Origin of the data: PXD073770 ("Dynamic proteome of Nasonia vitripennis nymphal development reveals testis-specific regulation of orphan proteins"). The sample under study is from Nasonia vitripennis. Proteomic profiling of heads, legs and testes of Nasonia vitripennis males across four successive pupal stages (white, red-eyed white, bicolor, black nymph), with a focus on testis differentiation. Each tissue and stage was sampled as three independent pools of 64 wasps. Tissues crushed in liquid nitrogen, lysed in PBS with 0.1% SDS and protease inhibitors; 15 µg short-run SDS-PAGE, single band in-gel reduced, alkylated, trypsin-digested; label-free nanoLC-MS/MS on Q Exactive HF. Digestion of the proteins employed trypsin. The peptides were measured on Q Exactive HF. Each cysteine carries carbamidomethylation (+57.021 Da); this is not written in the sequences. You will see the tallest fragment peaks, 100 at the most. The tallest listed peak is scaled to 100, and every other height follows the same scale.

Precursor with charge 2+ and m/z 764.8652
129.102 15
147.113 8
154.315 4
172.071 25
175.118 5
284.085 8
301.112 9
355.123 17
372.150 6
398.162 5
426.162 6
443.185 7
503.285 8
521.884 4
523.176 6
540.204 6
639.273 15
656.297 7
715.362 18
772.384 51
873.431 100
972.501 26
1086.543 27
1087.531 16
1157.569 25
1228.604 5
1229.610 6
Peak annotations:
129.102 y1-H2O
147.113 y1
172.071 b2
284.085 b3-NH3
301.112 b3
355.123 b4-NH3
372.150 b4
426.162 b5-NH3
443.185 b5
503.285 y5
540.204 b6-NH3
639.273 b7-NH3
656.297 b7
715.362 y7
772.384 y8
873.431 y9
972.501 y10
1086.543 y11
1157.569 y12
1228.604 y13
1229.610 y13 isotope
Peptide matches:
#1 GNEAANVTGPDGEAVK - 99%
Modified residues: none
Elemental formula: C62H101N19O26
Monoisotopic mass: 1527.7165 Da
Mass error: -0.4 ppm
Share of listed intensity explained: 90%
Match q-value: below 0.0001
Precursor neutral mass: 1527.716 Da
Order not fixed by the main ion series: G1-N2, P10-D11, G12-V15